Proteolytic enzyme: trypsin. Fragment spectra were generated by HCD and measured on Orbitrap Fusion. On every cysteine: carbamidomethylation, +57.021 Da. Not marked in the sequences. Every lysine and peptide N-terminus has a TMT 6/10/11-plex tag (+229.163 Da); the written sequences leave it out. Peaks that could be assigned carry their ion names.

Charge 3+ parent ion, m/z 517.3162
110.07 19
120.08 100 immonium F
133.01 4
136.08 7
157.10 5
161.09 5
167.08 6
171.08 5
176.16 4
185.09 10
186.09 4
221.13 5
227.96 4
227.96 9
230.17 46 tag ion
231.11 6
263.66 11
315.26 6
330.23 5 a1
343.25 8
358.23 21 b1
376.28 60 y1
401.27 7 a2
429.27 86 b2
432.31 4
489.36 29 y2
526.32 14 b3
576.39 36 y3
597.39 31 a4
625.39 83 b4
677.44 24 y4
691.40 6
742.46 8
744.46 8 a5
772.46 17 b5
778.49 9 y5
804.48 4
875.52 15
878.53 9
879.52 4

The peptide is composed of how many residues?
Length: 10 residues.

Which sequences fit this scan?
QAPVFTTSLK
Assignment confidence: 99%

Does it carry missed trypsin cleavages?
Zero missed sites.